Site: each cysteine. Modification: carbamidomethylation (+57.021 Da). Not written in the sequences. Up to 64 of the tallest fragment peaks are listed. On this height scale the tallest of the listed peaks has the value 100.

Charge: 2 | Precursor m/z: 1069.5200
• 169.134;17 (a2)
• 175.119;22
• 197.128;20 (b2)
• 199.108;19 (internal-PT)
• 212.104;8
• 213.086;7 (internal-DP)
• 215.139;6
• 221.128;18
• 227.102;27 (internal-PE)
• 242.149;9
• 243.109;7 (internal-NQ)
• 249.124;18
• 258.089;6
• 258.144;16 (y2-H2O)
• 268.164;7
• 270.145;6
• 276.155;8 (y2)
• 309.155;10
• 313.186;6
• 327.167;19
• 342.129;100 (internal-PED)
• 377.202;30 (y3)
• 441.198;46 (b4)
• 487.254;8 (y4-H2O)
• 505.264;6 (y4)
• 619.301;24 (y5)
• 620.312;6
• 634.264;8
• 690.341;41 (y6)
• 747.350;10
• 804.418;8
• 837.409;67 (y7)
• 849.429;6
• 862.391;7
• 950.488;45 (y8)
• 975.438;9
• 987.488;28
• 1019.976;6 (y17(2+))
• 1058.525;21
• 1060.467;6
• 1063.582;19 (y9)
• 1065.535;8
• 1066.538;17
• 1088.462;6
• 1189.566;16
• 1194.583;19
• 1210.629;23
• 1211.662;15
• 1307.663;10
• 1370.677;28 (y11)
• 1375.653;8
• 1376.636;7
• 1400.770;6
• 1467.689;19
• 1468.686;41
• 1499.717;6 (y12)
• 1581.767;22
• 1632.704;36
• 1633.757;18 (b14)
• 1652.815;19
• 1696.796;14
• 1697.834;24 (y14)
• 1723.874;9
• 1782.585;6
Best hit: VPEDPTQ[Deamidated]CFLLFANQTEK
Confidence: 70%
Alternative assignments: VPEDPTQCFLLFANQTEK at M+1 (15%)
Deamidation and a 13C precursor both add about 1 Da.
Source protein: NADH-cytochrome b5 reductase 1 (CYB5R1, Q9UHQ9)
Residues: 201-218
Taxon: Homo sapiens
Measured neutral mass: 2137.025 Da

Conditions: Material from Homo sapiens was analysed. The sample: material: colon mucosa biopsy (sigmoid); clinical group: healthy control; method: nanoLC C18, Q Exactive Plus, positive DDA, label-free. The sample was digested using trypsin. The method of fragmentation was HCD.